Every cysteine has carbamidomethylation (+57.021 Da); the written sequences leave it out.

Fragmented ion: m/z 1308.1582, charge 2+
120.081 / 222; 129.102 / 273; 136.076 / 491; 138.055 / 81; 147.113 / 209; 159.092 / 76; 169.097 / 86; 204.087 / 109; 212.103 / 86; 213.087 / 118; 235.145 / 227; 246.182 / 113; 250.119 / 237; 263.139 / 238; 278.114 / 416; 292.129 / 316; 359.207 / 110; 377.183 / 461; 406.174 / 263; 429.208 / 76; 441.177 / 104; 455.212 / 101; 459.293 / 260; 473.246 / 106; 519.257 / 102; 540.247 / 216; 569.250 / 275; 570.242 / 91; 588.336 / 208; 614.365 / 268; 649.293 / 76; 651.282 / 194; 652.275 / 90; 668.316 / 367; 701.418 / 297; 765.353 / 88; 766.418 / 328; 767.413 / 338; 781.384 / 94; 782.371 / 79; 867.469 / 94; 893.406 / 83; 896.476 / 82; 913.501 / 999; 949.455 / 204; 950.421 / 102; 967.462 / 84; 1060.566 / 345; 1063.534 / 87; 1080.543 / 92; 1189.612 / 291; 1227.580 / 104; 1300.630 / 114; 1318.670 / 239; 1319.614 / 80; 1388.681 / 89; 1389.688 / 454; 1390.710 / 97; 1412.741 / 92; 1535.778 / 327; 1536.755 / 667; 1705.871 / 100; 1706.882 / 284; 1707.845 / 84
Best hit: VYNYQLEGIFAQEFPDLENVVK (confidence 99%)
Chemical formula: C122H179N27O37
Share of listed intensity explained: 59%
Protein match: Deoxyribonuclease-2-alpha (DNASE2, O00115)
Observed mass: 2614.302 Da
Order taken from the database: V1-Y2, Q5-L6, F10-Q12, P15-D16, N19-V20
Peak identities:
913.501 y_8
136.076 immonium Y
377.183 b_3
278.114 int YN
1060.566 y_9
1535.778 y_13
292.129 int YQ
701.418 y_6
1189.612 y_10
129.102 y_1-H2O
406.174 int NYQ
459.293 y_4
263.139 b_2
250.119 int YN-CO
235.145 a_2
120.081 immonium F
540.247 b_4
147.113 y_1
588.336 y_5
651.282 b_5-NH3
213.087 int PD
246.182 y_2
441.177 int YNY
950.421 b_8-NH3
519.257 int NYQL
455.212 int PDLE
1705.871 y_15
781.384 b_6
1080.543 b_9
967.462 b_8
893.406 b_7-NH3
896.476 y_8-NH3

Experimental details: The biological material was derived from Homo sapiens. For these spectra the fragmentation method was HCD.